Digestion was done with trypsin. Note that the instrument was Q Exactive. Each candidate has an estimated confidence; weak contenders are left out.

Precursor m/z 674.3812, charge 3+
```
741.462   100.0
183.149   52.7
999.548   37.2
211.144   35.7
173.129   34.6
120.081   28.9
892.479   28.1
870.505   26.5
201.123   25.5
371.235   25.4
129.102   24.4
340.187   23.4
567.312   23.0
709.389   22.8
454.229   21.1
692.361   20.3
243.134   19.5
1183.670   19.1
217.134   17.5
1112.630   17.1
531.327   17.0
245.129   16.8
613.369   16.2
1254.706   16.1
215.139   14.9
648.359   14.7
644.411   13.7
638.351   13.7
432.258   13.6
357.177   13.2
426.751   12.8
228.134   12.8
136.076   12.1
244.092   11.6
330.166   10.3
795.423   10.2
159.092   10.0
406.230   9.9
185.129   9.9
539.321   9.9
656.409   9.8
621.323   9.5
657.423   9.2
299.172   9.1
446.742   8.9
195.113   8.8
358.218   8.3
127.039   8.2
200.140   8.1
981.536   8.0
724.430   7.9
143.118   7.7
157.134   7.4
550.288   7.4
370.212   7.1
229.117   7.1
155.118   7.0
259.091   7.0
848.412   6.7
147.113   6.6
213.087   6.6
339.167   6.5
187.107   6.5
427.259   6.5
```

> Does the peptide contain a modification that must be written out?
Nope.

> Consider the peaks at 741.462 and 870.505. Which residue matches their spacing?
The distance between the peaks is 129.043, which fits the residue mass of glutamate (E), 129.043.

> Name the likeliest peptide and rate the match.
- LSPLENLAAIEEPLVREK, 99%

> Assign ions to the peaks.
y1-H2O+ = 129.10, y1+ = 147.11, a2+ = 173.13, b2+ = 201.12, int NLA = 299.17, int LEN-H2O = 339.17, int PLE = 340.19, int LEN = 357.18, int NLAA = 370.21, y6++ = 371.24, y7-H2O++ = 426.75, y3+ = 432.26, int PLEN = 454.23, y4+ = 531.33, int PLENL = 567.31, int PLENLA = 638.35, y5+ = 644.41, y6-NH3+ = 724.43, y6+ = 741.46, y7+ = 870.51, b9-NH3+ = 892.48, y8-H2O+ = 981.54, y8+ = 999.55, y9+ = 1112.63, y10+ = 1183.67, y11+ = 1254.71

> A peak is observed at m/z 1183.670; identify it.
The ion y10+ accounts for m/z 1183.670: the last 10 residues (AIEEPLVREK), charge 1+.

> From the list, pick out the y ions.
y1, y3, y4, y5, y6, y7, y8, y9, y10 and y11.